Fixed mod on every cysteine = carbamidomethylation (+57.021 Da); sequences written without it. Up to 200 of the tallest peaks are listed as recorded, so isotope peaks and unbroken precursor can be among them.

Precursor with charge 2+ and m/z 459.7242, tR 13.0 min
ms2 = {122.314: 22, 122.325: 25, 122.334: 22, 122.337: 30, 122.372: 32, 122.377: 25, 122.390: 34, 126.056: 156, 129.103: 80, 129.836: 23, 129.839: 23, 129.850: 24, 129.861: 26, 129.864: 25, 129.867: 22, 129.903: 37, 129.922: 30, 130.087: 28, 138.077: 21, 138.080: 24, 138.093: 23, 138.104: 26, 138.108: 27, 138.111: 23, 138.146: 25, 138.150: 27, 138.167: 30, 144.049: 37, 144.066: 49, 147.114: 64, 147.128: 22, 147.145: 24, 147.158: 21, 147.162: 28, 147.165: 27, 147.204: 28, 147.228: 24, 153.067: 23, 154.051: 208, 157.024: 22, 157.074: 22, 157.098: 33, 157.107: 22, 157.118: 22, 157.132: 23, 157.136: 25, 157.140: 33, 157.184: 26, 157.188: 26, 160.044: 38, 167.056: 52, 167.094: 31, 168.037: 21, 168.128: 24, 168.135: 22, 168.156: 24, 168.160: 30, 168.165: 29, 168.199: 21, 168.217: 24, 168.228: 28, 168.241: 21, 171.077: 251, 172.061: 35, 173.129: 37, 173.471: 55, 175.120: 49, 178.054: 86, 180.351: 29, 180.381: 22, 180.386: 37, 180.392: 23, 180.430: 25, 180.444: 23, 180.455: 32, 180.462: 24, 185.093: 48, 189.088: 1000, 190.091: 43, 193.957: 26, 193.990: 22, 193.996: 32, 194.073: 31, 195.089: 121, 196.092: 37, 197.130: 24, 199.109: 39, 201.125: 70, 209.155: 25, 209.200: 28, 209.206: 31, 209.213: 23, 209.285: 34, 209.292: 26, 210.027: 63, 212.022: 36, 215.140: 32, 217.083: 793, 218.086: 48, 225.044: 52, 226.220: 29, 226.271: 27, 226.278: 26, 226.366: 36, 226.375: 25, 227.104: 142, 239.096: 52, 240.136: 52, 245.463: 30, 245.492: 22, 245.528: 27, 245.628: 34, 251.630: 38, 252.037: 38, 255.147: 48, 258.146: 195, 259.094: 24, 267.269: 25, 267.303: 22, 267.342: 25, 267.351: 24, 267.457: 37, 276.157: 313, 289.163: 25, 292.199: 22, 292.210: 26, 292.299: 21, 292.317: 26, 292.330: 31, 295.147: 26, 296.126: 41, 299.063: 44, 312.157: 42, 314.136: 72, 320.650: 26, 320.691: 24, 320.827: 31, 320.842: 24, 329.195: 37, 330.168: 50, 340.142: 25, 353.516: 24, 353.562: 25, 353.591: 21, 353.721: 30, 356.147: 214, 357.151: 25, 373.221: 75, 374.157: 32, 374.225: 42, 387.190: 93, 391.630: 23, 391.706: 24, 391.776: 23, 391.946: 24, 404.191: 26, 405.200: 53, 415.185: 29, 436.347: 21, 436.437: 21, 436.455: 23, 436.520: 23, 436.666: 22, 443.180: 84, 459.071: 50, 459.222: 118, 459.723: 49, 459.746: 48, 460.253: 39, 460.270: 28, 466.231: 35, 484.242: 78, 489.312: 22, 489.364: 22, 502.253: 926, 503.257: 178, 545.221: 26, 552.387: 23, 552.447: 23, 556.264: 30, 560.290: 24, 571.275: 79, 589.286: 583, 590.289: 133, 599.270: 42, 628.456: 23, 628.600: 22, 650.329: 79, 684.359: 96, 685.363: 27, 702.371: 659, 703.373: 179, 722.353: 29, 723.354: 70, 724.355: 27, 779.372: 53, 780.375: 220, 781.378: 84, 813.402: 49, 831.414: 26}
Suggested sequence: SELSPEEK
Conf.: 99%
Monoisotopic mass: 917.4342 Da | Error: -0.4 ppm | Bonds covered: 7 of 7 | Species: Kuenenia stuttgartiensis | Measured neutral mass: 917.434 Da
Fragment assignments:
y1-H2O: 129.103
y1-NH3: 130.087
y1: 147.114
internal SP-CO: 157.098
internal LS-CO: 173.129
internal SP: 185.093
a2: 189.088
a2 13C: 190.091
internal PE-CO: 199.109
internal LS: 201.125
b2: 217.083
b2 13C: 218.086
internal PE: 227.104
y4^2: 251.630
y2-H2O: 258.146
internal EE: 259.094
y2: 276.157
y5^2: 295.147
internal SPE-H2O: 296.126
b3-H2O: 312.157
internal SPE: 314.136
b3: 330.168
internal PEE: 356.147
internal PEE 13C: 357.151
y3-H2O: 387.190
y3: 405.200
internal SPEE: 443.180
parent^2: 459.723
y4-H2O: 484.242
y4: 502.253
y4 13C: 503.257
y5-H2O: 571.275
y5: 589.286
y5 13C: 590.289
y6-H2O: 684.359
y6-H2O 13C: 685.363
y6: 702.371
y6 13C: 703.373
y7-H2O: 813.402
y7: 831.414

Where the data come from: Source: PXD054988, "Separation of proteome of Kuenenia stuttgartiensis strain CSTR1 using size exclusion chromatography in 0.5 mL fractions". The material is from Candidatus Kuenenia stuttgartensis. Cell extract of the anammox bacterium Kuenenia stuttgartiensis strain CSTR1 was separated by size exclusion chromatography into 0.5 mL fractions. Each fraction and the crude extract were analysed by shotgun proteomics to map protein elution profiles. Conditions of this sample: run type: fraction series; strain: CSTR1; material: cell extract; extract: size exclusion fraction F4 (0.5 mL); fraction: F4. Proteins were subjected to digestion with trypsin. The peptide ions were fragmented by HCD; the mass spectrometer was Orbitrap Fusion.